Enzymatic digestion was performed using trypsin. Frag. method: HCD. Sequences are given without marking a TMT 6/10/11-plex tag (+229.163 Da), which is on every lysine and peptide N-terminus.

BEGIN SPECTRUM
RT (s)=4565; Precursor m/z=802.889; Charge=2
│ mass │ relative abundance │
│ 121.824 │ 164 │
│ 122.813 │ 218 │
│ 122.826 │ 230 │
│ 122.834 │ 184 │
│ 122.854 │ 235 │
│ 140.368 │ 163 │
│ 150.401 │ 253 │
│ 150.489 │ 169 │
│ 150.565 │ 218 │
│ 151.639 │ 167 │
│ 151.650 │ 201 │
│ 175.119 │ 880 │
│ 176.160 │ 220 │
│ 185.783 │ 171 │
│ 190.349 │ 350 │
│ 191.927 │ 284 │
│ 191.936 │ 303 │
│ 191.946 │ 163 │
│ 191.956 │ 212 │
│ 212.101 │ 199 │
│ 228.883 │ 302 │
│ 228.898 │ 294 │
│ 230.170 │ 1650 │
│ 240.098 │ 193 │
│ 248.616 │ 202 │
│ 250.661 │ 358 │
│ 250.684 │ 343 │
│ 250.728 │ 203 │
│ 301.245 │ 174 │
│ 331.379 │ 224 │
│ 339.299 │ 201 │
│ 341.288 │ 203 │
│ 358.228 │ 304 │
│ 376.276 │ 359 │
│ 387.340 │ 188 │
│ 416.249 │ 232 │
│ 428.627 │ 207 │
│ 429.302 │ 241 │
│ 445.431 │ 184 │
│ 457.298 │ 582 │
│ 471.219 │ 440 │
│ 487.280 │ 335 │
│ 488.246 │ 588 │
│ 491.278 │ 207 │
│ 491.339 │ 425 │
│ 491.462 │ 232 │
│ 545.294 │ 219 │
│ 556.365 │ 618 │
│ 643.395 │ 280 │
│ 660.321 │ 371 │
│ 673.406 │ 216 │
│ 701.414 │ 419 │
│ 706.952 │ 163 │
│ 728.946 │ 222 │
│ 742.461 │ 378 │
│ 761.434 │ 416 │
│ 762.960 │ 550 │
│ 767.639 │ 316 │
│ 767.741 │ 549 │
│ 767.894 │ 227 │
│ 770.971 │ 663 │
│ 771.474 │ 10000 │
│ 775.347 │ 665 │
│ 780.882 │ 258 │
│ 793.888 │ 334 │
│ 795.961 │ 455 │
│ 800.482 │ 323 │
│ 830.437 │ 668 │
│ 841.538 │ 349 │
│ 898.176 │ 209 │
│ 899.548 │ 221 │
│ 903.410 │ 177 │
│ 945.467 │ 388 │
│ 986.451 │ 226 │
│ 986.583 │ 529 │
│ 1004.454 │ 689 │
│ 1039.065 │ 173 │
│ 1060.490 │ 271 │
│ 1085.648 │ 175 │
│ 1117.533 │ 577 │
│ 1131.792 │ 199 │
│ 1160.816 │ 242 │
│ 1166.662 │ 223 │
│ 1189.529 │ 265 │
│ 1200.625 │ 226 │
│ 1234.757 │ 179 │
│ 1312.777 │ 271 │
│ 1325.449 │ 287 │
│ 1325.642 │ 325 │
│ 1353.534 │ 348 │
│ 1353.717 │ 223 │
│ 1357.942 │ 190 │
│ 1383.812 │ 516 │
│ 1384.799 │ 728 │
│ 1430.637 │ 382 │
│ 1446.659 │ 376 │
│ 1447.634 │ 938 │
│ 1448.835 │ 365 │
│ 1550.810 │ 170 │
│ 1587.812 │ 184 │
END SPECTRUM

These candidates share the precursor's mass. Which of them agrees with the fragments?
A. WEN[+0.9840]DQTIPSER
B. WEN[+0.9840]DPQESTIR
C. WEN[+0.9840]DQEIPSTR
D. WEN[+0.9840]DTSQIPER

A (WEN[+0.9840]DQTIPSER). Matched b and y ions per candidate: 13 for A, 10 for B, 11 for C and 10 for D.

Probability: 99%
Ion assignments: y1 = 175.119, whole tag = 230.170, b1 = 416.249, y4-NH3 = 471.219, y4 = 488.246, b2 = 545.294, b3 = 660.321, b4 = 775.347, prec-H2O^2 = 793.888, y7 = 830.437, b5 = 903.410, y8 = 945.467, b6-H2O = 986.451, b6 = 1004.454, y9 = 1060.490, b7 = 1117.533, y10 = 1189.529